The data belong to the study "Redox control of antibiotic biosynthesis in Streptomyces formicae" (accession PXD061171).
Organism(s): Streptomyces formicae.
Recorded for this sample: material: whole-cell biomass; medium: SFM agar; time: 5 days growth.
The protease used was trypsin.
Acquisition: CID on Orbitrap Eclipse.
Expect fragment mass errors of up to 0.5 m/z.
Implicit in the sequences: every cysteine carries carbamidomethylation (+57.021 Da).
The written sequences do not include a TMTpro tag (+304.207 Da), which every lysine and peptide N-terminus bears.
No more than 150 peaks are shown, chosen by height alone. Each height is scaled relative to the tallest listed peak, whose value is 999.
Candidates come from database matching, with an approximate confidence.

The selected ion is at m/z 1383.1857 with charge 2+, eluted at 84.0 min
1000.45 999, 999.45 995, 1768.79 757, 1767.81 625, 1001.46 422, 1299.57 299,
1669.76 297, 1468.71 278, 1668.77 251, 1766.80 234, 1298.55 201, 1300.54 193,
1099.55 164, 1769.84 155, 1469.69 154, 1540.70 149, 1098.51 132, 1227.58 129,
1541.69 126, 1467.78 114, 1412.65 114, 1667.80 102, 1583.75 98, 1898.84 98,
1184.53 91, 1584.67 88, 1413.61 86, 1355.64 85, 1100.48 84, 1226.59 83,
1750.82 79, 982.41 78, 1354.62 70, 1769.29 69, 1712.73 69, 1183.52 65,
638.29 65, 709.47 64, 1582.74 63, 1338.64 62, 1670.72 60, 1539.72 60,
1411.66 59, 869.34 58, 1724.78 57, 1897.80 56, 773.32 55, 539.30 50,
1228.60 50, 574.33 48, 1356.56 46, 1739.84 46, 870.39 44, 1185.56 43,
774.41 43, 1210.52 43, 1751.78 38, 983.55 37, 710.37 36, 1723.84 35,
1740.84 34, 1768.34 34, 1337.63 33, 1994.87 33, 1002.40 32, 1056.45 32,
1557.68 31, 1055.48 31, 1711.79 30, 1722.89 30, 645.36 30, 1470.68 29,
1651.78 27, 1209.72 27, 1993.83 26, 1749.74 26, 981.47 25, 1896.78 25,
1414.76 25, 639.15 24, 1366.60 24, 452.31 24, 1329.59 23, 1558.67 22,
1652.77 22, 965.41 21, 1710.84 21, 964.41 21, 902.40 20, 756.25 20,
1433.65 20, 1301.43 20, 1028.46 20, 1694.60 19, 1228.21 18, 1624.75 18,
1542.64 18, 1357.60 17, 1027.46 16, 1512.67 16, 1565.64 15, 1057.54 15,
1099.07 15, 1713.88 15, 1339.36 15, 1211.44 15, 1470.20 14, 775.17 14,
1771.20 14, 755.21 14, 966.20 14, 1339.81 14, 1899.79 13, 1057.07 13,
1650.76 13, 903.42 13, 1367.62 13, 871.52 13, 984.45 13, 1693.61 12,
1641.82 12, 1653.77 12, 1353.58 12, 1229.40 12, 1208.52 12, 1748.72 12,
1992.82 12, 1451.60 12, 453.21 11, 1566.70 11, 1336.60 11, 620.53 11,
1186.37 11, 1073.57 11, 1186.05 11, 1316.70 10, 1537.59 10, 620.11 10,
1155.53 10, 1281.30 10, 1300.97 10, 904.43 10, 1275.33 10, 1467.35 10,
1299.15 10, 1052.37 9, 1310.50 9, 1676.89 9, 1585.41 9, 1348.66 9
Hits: {"FSVACWQDLQQVPEQAGENVR": 0.99}
Mods: only the fixed ones
Calculated mass: 2764.3564 Da
Error: +0.2 ppm
Share of listed intensity explained: 27%
Backbone bonds with an ion: 16 of 20
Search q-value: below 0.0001
Protein: Uncharacterized protein (KY5_2432, A0A291Q6N6)
Precursor neutral mass: 2764.357 Da
Stretches of unproven order: G17-R21
What each peak is: 574.33 (y5), 645.36 (y6), 773.32 (y7), 902.40 (y8), 999.45 (y9), 1098.51 (y10), 1226.59 (y11), 1354.62 (y12), 1467.78 (y13), 1582.74 (y14), 1710.84 (y15), 452.31 (b1), 539.30 (b2), 638.29 (b3), 709.47 (b4), 869.34 (b5), 1055.48 (b6), 1183.52 (b7), 1298.55 (b8), 1411.66 (b9), 1539.72 (b10), 1667.80 (b11), 1766.80 (b12), 756.25 (y7-NH3), 981.47 (y9-H2O), 982.41 (y9-NH3), 1337.63 (y12-NH3), 1749.74 (b12-NH3), 639.15 (b3 isotope), 710.37 (b4 isotope), 903.42 (y8 isotope), 983.55 (y9-NH3 isotope)